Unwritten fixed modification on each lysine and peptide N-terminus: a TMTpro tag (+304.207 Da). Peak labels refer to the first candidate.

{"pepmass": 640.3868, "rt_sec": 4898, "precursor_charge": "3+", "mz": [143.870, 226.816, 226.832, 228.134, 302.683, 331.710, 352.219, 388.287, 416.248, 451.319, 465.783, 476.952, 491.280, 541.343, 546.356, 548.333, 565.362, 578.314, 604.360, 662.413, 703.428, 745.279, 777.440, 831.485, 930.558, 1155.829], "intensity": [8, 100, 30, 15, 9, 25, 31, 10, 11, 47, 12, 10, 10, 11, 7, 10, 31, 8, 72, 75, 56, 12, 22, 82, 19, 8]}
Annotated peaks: 451.319 = y1, 565.362 = y2, 662.413 = y3, 331.710 = y3++, 777.440 = y4, 491.280 = b2, 604.360 = b3, 703.428 = b4, 831.485 = b5, 930.558 = b6, 548.333 = y2-NH3, 228.134 = internal VQ
Candidates, best first:
1. EGIVQVVLDPNK: 0.99
PTMs: only the fixed ones | Intensity explained: 63% | Backbone bonds with an ion: 9 of 11 | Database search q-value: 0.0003 | Organism: Bdellovibrio bacteriovorus | Precursor neutral mass: 1918.139 Da | Order taken from the database: E1-G2, V7-L8

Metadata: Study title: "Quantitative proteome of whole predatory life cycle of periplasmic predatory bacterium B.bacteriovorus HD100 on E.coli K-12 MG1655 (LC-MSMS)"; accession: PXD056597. Origin (species): Bdellovibrio bacteriovorus HD100. Conditions of this sample: strain: HD100 and K-12 MG1655; material: cell pellet; genotype: wild type; medium: Ca/HEPES buffer. The peptides result from digestion with trypsin. Recorded on Orbitrap Fusion Lumos.